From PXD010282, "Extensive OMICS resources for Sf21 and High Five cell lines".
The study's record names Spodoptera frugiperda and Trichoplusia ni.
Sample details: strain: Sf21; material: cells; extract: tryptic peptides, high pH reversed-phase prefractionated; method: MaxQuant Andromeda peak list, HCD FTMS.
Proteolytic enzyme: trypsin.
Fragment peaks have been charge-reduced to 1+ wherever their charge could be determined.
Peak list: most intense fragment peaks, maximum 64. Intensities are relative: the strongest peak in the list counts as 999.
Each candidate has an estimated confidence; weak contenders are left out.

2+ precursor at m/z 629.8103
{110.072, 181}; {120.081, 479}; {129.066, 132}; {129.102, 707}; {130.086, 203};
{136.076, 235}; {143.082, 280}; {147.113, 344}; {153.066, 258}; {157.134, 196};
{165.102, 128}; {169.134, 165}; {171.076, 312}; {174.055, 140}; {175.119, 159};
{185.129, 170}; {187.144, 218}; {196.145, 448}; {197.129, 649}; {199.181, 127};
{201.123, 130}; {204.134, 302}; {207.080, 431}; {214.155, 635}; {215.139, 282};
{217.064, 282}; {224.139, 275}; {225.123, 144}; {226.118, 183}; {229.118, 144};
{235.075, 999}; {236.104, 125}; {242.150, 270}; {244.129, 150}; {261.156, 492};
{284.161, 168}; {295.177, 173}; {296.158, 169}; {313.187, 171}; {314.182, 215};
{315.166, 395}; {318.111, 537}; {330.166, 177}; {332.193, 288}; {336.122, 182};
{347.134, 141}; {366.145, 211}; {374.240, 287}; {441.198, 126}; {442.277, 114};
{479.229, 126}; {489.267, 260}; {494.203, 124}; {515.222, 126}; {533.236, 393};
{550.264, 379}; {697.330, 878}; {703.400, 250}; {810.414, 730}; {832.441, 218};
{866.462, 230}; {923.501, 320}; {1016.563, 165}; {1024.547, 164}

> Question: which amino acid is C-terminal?
Lysine, written K.

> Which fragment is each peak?
* 147.113 = y1 +K
* 204.134 = y2 +G
* 332.193 = y3 +Q
* 550.264 = y4 +W[Dioxidation]
* 697.330 = y5 +F
* 810.414 = y6 +L
* 923.501 = y7 +L
* 1024.547 = y8 +T
* 235.075 = b2 +M[Oxidation]S
* 336.122 = b3 +T
* 129.102 = y1-H2O
* 130.086 = y1-NH3
* 314.182 = y3-H2O
* 315.166 = y3-NH3
* 533.236 = y4-NH3
* 171.076 = b2-CH4SO
* 217.064 = b2-H2O
* 318.111 = b3-H2O
* 207.080 = a2
* 187.144 = internal-TL-CO
* 197.129 = internal-TL-H2O
* 215.139 = internal-TL
* 347.134 = internal-W[Dioxidation]Q
* 366.145 = internal-FW[Dioxidation]
* 479.229 = internal-LFW[Dioxidation]
* 494.203 = internal-FW[Dioxidation]Q
* 120.081 = imm. F

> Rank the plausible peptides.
{"M[Oxidation]STLLFW[Dioxidation]QGK": "probable"}

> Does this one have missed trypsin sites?
Missed sites: 0.

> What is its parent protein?
SFRICE_015572 (SFRICE_015572, A0A2H1W0A5, Spodoptera frugiperda), residues 130 to 139 (not unique: other genes encoding it, 2).

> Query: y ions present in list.
y1, y2, y3, y4, y5, y6, y7 and y8.